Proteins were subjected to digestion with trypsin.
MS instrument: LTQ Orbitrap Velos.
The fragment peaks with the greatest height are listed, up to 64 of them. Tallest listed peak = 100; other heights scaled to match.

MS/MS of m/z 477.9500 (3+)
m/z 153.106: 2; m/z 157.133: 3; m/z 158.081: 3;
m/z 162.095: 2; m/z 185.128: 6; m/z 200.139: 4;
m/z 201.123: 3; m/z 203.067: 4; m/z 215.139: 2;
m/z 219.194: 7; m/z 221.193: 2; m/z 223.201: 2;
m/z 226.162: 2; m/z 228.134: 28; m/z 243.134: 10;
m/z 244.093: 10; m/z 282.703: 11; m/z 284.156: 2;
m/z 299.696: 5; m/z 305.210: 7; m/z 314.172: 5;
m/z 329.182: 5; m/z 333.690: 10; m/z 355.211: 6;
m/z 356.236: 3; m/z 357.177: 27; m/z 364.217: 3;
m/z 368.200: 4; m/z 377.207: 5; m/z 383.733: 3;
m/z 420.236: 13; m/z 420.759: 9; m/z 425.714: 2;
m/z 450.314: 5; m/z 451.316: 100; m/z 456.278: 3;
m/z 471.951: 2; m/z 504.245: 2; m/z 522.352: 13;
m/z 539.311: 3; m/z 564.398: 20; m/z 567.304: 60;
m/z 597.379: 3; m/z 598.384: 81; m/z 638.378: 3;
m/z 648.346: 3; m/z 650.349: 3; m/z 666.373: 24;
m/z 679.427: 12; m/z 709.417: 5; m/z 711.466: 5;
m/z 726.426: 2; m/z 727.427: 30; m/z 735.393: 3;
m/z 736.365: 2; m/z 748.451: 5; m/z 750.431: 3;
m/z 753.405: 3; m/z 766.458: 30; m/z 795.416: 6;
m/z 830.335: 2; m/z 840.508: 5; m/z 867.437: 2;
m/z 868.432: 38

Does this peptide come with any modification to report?
Yes, specifically an iTRAQ 8-plex tag on the N-terminus, deamidation on N5 and an iTRAQ 8-plex tag on K7.

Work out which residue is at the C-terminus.
K, lysine.

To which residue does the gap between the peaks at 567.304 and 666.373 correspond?
The interval measures 99.069 and matches valine (V), residue mass 99.068.

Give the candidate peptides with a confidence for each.
(+304.21)-DFVSN(+0.98)LK(+304.21) - 0.99

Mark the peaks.
m/z 203.07: int. SN(+0.98)
m/z 226.16: y1++
m/z 282.70: y2++
m/z 305.21: cleaved tag
m/z 383.73: y4++
m/z 420.24: b1
m/z 451.32: y1
m/z 539.31: a2
m/z 564.40: y2
m/z 567.30: b2
m/z 638.38: a3
m/z 666.37: b3
m/z 679.43: y3
m/z 735.39: b4-H2O
m/z 748.45: y4-H2O
m/z 753.41: b4
m/z 766.46: y4
m/z 868.43: b5

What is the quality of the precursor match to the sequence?
m/z calculated: 477.9483. Resulting error: +3.6 ppm.

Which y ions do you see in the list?
y1, y2, y3 and y4.

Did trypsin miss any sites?
No missed sites.

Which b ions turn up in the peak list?
b1, b2, b3, b4 and b5.